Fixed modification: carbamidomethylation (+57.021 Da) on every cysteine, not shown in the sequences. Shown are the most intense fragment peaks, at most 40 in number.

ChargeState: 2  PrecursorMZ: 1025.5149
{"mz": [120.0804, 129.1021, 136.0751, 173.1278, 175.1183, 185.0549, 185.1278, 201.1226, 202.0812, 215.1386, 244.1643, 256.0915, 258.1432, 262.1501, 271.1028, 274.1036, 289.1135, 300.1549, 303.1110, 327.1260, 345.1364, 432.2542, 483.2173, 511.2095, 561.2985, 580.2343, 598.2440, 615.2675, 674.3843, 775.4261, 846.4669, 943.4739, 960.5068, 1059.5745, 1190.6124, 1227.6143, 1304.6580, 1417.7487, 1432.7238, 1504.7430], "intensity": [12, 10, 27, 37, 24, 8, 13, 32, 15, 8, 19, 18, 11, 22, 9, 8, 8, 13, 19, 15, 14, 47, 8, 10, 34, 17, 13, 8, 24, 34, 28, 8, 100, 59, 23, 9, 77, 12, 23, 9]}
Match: SLGSSNSINMVNATLEGLSR (confidence 99%)
Mass error: -0.4 ppm; Backbone bonds with an ion: 14 of 19; Precursor neutral mass: 2049.015 Da; Order not shown by the fragments: S1-L2, S4-S7, G17-L18
Peak annotations: 175.1183 [y1] | 262.1501 [y2] | 432.2542 [y4] | 561.2985 [y5] | 674.3843 [y6] | 775.4261 [y7] | 846.4669 [y8] | 960.5068 [y9] | 1059.5745 [y10] | 1190.6124 [y11] | 1304.6580 [y12] | 1417.7487 [y13] | 201.1226 [b2] | 258.1432 [b3] | 943.4739 [y9-17] | 615.2675 [b7-18] | 173.1278 [a2] | 202.0812 [internal SN] | 215.1386 [internal TL] | 271.1028 [internal SSN-18] | 289.1135 [internal SSN] | 300.1549 [internal LEG]

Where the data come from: Peptides were produced with trypsin as the protease. The instrument was Q Exactive. Fragment peaks have been charge-reduced to 1+ wherever their charge could be determined.